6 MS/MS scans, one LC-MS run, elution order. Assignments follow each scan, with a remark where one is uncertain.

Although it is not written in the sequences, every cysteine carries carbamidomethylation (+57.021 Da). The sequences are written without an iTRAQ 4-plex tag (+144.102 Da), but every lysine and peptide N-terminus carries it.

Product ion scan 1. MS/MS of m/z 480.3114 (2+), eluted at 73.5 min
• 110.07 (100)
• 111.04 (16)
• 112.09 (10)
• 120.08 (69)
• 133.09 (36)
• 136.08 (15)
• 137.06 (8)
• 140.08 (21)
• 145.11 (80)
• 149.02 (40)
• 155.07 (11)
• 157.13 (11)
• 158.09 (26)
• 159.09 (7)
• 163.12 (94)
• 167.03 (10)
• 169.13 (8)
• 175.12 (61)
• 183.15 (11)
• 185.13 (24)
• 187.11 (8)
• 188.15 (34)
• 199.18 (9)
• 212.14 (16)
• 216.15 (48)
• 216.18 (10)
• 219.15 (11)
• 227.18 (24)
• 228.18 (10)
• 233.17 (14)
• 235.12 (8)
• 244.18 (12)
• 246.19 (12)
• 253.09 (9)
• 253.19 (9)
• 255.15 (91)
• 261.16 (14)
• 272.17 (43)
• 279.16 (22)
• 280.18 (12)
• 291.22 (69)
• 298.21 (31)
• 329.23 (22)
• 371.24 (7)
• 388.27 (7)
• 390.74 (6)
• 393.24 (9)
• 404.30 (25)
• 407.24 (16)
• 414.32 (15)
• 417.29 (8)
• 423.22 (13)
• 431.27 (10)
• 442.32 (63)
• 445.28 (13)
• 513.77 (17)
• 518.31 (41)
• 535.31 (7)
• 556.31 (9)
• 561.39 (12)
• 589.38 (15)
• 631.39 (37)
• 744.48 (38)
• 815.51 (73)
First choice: ALLFVPR - fair, 80%; alternatively AILFVPR - speculative, 5%
Neutral mass: 958.608 Da
What each peak is (best match): 112.09 = imm R-NH3, 120.08 = imm F, 158.09 = y(1)-NH3, 175.12 = y(1), 188.15 = a(1), 216.15 = b(1), 255.15 = y(2)-NH3, 272.17 = y(2), 329.23 = b(2), 371.24 = y(3), 414.32 = a(3), 442.32 = b(3), 518.31 = y(4), 561.39 = a(4), 589.38 = b(4), 631.39 = y(5), 744.48 = y(6)

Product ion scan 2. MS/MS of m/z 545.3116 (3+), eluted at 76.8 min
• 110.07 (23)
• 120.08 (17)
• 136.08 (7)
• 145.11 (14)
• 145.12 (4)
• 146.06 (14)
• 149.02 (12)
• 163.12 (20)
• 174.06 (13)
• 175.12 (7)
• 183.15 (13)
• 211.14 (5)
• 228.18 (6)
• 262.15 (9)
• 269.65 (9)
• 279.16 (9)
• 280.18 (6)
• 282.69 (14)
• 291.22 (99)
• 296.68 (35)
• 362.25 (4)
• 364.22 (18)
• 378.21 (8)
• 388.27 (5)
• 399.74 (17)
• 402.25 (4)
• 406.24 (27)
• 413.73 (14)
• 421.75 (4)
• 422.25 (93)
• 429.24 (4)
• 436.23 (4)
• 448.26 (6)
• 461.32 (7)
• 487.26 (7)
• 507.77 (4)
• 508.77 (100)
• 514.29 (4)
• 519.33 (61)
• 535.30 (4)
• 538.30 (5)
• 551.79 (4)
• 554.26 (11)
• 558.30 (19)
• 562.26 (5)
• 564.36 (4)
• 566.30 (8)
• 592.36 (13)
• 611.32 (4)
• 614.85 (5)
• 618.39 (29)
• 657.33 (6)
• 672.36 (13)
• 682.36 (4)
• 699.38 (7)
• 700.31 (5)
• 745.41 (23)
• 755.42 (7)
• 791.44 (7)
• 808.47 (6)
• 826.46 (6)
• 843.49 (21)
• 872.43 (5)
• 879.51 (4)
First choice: not identified
Neutral mass: 1632.913 Da

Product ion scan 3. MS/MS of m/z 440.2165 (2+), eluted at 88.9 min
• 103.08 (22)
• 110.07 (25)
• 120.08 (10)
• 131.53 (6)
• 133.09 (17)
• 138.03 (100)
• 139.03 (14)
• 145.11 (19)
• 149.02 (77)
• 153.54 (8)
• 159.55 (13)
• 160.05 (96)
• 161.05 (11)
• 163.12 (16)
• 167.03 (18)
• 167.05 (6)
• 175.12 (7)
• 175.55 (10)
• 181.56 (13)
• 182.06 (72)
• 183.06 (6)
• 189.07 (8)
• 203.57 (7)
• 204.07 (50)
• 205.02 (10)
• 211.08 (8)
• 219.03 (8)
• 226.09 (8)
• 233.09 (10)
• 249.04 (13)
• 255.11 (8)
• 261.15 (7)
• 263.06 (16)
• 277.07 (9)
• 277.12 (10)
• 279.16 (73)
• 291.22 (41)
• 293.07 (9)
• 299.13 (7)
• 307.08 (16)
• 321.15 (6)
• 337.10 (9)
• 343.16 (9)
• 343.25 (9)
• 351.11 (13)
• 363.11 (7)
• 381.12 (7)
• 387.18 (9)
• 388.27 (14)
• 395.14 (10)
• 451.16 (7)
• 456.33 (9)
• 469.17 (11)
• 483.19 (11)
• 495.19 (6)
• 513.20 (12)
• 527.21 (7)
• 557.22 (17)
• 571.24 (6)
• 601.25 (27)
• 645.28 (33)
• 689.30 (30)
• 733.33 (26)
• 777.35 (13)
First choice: no reliable match
Neutral mass: 878.418 Da

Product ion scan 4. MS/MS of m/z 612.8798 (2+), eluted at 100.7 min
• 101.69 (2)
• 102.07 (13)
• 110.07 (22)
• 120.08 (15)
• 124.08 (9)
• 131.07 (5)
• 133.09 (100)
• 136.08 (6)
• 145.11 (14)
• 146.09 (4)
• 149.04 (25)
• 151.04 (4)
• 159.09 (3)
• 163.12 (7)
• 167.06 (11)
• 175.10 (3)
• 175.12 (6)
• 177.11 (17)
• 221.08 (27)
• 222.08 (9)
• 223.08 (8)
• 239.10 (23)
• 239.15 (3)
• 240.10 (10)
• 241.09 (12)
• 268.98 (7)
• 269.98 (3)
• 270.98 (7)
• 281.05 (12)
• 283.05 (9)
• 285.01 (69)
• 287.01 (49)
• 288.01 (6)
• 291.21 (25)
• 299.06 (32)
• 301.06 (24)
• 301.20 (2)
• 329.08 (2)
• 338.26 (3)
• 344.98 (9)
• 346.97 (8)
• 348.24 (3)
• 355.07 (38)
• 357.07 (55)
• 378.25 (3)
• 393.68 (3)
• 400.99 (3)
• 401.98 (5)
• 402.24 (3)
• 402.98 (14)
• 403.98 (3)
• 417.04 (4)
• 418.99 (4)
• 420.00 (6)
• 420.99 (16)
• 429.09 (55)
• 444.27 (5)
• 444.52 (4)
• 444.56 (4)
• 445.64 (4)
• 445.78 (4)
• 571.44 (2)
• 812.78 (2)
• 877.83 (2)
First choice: unknown
Neutral mass: 1223.745 Da

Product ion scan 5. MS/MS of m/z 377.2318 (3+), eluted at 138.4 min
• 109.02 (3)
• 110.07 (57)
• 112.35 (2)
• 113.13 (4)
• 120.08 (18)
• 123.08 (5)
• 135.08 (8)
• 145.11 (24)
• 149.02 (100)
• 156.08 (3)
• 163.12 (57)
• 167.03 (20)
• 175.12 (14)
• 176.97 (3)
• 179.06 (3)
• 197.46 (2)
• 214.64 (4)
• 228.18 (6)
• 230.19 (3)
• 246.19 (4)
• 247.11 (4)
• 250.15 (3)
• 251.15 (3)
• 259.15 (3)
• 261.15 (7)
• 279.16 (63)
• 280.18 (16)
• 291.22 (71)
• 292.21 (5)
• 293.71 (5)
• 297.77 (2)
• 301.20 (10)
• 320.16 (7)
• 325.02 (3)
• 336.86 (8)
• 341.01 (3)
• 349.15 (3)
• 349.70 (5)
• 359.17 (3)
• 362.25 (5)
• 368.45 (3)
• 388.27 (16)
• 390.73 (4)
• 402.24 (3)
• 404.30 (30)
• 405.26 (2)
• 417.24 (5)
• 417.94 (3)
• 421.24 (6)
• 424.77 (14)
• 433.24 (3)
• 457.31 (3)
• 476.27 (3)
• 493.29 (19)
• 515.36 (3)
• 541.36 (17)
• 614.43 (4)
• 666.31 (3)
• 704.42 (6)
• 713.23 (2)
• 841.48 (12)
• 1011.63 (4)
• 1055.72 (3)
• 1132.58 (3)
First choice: unidentified
Neutral mass: 1128.674 Da

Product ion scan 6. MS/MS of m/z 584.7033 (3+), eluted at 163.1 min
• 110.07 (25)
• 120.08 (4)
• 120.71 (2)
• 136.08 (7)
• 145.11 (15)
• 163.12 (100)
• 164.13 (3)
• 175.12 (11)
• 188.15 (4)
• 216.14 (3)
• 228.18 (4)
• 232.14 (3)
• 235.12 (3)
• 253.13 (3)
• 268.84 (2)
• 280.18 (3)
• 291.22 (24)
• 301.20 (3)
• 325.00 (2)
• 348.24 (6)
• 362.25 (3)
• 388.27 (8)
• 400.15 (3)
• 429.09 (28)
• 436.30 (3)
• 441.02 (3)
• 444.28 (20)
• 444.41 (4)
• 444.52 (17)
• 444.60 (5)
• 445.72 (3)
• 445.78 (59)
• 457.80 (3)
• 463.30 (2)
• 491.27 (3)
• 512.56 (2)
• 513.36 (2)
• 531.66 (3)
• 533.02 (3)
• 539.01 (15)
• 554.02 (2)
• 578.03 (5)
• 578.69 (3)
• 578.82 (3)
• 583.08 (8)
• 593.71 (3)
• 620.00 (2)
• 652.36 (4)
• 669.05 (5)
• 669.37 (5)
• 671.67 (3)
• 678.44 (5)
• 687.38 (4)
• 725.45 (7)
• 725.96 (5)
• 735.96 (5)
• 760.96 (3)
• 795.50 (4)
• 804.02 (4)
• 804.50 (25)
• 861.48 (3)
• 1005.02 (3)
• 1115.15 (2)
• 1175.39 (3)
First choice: unidentified
Neutral mass: 1751.088 Da

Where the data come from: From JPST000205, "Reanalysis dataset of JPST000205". In terms of species, the sample is from Homo sapiens. Experimental condition: strain: HCT116; material: cells; health: colorectal cancer; itraq mix: metastatic clone (116, 117) vs non-metastatic parent clone (114, 115). Cleaved with trypsin. Mass spectrometer used: LTQ Orbitrap Velos.